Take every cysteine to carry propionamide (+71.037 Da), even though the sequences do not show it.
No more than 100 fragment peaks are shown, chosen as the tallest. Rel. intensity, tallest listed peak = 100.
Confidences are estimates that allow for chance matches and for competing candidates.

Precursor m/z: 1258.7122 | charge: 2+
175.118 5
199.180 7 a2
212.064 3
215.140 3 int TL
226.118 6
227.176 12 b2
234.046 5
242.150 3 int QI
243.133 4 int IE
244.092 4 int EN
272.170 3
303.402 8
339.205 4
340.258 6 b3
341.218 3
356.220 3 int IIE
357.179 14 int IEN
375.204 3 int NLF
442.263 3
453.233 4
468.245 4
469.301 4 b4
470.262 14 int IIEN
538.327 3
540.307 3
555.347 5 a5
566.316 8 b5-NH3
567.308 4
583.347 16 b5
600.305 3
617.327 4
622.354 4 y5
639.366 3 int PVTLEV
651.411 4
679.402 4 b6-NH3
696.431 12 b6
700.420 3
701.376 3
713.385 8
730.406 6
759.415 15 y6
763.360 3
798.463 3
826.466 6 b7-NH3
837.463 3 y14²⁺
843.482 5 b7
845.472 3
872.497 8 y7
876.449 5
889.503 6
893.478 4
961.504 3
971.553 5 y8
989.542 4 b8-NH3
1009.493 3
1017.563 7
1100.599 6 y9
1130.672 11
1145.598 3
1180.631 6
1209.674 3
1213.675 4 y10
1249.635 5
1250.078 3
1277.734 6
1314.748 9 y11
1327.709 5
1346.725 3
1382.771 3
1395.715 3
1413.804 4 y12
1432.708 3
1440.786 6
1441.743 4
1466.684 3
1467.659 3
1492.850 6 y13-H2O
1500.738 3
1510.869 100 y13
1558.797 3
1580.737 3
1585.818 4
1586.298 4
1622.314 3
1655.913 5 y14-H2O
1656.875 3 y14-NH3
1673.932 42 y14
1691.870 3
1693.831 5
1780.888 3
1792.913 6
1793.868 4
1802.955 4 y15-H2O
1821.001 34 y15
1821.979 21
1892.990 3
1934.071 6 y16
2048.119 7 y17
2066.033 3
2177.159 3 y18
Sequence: IIIENLFYPVTLEVLHQIFSK, probability 99%
Modifications: none; Share of listed intensity explained: 61%; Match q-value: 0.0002; Protein: Polypyrimidine tract-binding protein 3 (PTBP3, O95758); Stretches of unproven order: Q17-K21

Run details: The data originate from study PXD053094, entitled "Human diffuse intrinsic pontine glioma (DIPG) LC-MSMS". Sample origin: Homo sapiens. Conditions of this sample: material: anti-Flag immunoprecipitate from whole-cell lysate; extract: Flag affinity pull-down, SDS-PAGE gel bands. Enzymatic digestion was performed using trypsin. Measured on Q Exactive HF (HCD).